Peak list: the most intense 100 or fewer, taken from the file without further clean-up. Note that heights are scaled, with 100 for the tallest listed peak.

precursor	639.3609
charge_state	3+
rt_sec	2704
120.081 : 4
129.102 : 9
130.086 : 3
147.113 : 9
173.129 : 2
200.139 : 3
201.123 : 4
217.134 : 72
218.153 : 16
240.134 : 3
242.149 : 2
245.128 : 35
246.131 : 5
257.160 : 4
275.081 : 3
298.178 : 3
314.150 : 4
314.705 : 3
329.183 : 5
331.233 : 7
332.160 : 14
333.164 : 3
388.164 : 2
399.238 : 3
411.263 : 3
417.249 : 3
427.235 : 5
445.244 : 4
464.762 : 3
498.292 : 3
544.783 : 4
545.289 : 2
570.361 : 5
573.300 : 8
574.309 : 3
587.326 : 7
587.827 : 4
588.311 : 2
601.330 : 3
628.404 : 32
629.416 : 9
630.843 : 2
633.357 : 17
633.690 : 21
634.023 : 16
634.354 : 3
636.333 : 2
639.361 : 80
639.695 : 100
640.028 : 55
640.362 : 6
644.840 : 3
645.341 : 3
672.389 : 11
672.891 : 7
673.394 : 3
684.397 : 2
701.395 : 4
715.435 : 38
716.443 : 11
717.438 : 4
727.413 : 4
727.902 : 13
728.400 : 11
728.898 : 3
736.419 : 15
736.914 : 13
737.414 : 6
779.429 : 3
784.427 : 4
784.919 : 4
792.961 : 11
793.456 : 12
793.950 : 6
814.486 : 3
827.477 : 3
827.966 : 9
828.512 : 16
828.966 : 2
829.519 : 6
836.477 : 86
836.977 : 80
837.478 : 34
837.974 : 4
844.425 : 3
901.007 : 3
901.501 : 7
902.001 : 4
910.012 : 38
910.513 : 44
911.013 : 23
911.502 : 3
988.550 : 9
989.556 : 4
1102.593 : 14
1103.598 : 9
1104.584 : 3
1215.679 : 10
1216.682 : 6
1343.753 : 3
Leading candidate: PFSIQKLNC[Carbamidomethyl]LSPSLIAK (confident, 99%)
Modifications: carbamidomethylation on C9
Calculated mass: 1915.0601 Da
Intensity explained: 93%
Bond coverage: 14 of 16
Measured neutral mass: 1915.061 Da
Stretches of unproven order: P12-L14
Peak labels:
639.70 parent+++ isotope
836.48 y15++
836.98 y15++ isotope
639.36 parent+++
217.13 a2
640.03 parent+++ 2nd isotope
910.51 y16++ isotope
910.01 y16++
715.44 y7
245.13 b2
837.48 y15++ 2nd isotope
628.40 y6
911.01 y16++ 2nd isotope
633.69 parent-NH3+++
633.36 parent-H2O+++
634.02 parent-NH3+++ isotope
828.51 y8
218.15 y2
736.42 y13++
332.16 b3
1102.59 y10
727.90 y13-NH3++
793.46 y14++ isotope
716.44 y7 isotope
792.96 y14++
728.40 y13-NH3++ isotope
672.39 y12++
1215.68 y11
147.11 y1
827.97 y15-NH3++
988.55 y9
129.10 y1-H2O
1103.60 y10 isotope
573.30 b5
901.50 y16-NH3++
672.89 y12++ isotope
331.23 y3
1216.68 y11 isotope
829.52 y8 isotope
640.36 parent+++ 3rd isotope
246.13 b2 isotope
329.18 internal SIQ
427.24 b4-H2O
544.78 b9++
784.43 b14-H2O++
989.56 y9 isotope
727.41 y13-H2O++
120.08 F immonium
314.15 b3-H2O
902.00 y16-NH3++ isotope
257.16 internal QK
837.97 y15++ 3rd isotope
201.12 y2-NH3
701.40 b6
784.92 b14-NH3++
445.24 b4
644.84 b11++
827.48 y15-H2O++
901.01 y16-H2O++
314.71 y6++
634.35 parent-NH3+++ 2nd isotope
728.90 y13-NH3++ 2nd isotope
574.31 b5 isotope
298.18 internal LSP
601.33 b10++
275.08 internal NC[Carbamidomethyl]
645.34 b11++ isotope
411.26 internal PSLI
417.25 a4
814.49 b7
464.76 b8++
200.14 y2-H2O
333.16 b3 isotope
130.09 y1-NH3
673.39 y12++ 2nd isotope
911.50 b8-NH3
388.16 internal LNC[Carbamidomethyl]
545.29 b9++ isotope
242.15 internal IQ
636.33 b11-NH3++

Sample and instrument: Conditions of this sample: run type: standard. The fragmentation method was HCD. Source: synthetic peptides.